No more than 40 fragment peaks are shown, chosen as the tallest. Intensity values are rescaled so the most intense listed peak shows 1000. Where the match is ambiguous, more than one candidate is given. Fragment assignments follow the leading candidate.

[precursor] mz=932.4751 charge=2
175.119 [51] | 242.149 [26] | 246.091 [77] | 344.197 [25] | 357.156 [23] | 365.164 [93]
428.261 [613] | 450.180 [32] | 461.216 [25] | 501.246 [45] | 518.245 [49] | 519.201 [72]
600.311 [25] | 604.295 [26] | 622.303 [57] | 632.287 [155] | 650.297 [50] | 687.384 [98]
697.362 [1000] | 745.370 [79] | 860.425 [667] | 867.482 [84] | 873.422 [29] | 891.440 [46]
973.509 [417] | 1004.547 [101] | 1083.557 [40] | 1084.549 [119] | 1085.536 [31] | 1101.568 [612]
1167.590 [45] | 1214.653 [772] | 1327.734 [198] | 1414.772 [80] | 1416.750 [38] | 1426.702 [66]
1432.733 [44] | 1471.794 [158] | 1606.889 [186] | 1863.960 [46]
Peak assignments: 175.119 y1 +R; 428.261 y4 +GPV; 600.311 y6 +GD; 697.362 y7 +P; 860.425 y8 +Y; 973.509 y9 +L; 1101.568 y10 +Q; 1214.653 y11 +I; 1327.734 y12 +I; 1414.772 y13 +S; 1471.794 y14 +G; 246.091 b3 +MGG; 450.180 b5 +FG; 650.297 b7 +SI; 891.440 b9 +IQ; 1167.590 b11 +LY; 1083.557 y10-18; 1084.549 y10-17; 519.201 b6-18; 632.287 b7-18; 745.370 b8-18; 873.422 b9-18; 622.303 a7; 242.149 internal-IQ
Suggested sequence: MGGFGSIIQLYPGDGPVR
Certainty: 0.99
PTMs: none
Elemental formula: C84H130N22O24S
Calculated monoisotopic mass: 1862.9349 Da
Mass error: +0.4 ppm
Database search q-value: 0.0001
Protein match: tRNA (adenine(58)-N(1))-methyltransferase non-catalytic subunit TRM6 (Trmt6, Q8CE96)
Location: 222-239
Species: Mus musculus
Neutral mass: 1862.936 Da
Residues the ladder does not order: M1-G3, G13-D14, G15-V17

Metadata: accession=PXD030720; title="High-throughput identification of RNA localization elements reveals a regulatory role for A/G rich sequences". Origin (species): Mus musculus. The study identifies RNA sequence elements in mouse 3′ UTRs that direct transcripts to neurites, using a massively parallel reporter assay in neuronal cell lines. Proteins binding the identified localization elements were found by pull-down with desthiobiotinylated RNA probes from lysates of differentiated CAD or N2a cells, followed by LC-MS/MS. Experimental condition: material: RNA pull-down eluate from differentiated neuronal cell lysate; extract: desthiobiotinylated RNA affinity purification. For digestion, trypsin was used. The instrument in this experiment was Q Exactive HF. These are deconvoluted peaks, so an ion of higher charge, the precursor included, can appear at its 1+ m/z.